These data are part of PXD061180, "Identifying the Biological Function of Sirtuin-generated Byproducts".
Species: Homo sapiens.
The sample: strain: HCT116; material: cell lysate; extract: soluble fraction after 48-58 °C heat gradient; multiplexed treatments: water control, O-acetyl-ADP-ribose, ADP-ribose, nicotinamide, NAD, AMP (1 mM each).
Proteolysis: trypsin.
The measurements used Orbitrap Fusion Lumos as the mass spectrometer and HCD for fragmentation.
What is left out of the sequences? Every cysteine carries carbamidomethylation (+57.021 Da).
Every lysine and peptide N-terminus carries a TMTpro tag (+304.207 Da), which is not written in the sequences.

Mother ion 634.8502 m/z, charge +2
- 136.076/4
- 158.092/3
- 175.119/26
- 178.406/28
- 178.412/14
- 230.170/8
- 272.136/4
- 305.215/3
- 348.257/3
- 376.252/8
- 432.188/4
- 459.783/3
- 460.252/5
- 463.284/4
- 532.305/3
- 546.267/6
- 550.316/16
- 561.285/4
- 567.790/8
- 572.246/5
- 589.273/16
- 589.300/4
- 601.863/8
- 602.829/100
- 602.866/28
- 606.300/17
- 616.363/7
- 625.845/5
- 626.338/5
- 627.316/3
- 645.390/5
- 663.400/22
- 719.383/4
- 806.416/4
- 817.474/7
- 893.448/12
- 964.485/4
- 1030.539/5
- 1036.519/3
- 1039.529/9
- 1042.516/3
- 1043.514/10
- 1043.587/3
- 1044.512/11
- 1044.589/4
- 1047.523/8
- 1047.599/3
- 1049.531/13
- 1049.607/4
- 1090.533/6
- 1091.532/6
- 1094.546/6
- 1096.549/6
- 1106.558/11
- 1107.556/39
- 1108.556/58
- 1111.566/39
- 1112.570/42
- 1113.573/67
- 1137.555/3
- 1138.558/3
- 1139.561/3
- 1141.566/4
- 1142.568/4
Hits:
- ASSIPGYNR (99%)
Modifications: only the fixed ones
Formula: C49[13C]7H90N14[15N]2O17
Mass error: +1.0 ppm
Cleavages seen: 6 of 8
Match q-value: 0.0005
Protein match: Exportin-4 (XPO4, Q9C0E2)
Precursor neutral mass: 1267.686 Da
Fragment annotation:
175.12  y1
606.30  y5
719.38  y6
806.42  y7
893.45  y8
376.25  b1
463.28  b2
550.32  b3
663.40  b4
817.47  b6
158.09  y1-NH3
272.14  y2-NH3
589.27  y5-NH3
532.31  b3-H2O
645.39  b4-H2O
348.26  a1
625.85  precursor-H2O++
626.34  precursor-NH3++
432.19  internal PGYN
136.08  imm Y
305.22  whole tag